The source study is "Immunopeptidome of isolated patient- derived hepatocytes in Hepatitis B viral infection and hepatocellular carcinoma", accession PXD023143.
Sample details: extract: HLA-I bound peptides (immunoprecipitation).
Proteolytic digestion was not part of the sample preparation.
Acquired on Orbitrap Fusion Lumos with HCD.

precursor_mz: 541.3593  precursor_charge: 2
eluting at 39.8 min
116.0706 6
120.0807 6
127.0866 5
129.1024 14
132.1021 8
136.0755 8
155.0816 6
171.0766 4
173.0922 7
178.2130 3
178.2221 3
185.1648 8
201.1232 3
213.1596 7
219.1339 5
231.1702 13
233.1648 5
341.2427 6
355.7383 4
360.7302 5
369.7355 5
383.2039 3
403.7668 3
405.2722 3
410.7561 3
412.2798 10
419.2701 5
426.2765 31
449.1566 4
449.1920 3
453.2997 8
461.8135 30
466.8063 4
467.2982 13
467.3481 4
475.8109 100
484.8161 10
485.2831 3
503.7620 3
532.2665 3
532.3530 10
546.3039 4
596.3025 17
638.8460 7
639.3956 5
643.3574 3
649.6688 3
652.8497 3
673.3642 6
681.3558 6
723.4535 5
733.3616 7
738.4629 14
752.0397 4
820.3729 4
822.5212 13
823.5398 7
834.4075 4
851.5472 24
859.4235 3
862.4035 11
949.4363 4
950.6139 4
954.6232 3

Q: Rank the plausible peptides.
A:
- KPREKVLVI [very strong, 98%]

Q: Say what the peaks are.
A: y1+ at 132.10 | y2-H2O+ at 213.16 | y2+ at 231.17 | b6-H2O++ at 360.73 | b6++ at 369.74 | int. PRE at 383.20 | b7++ at 426.28 | b8-H2O++ at 466.81 | b8-NH3++ at 467.30 | b8++ at 475.81 | p-H2O++ at 532.35 | b5+ at 639.40 | int. PREKVL at 723.45 | b6+ at 738.46 | b7+ at 851.55 | b8+ at 950.61

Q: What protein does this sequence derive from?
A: eEF1A lysine and N-terminal methyltransferase (METTL13, Q8N6R0), residues 47 to 55.

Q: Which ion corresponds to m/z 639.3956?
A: The identity of the m/z 639.3956 peak is b5+: the first 5 residues (KPREK), charge 1+.

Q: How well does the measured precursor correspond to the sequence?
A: The computed m/z is 541.3582; the error is therefore +2.0 ppm.

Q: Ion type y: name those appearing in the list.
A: y1 and y2.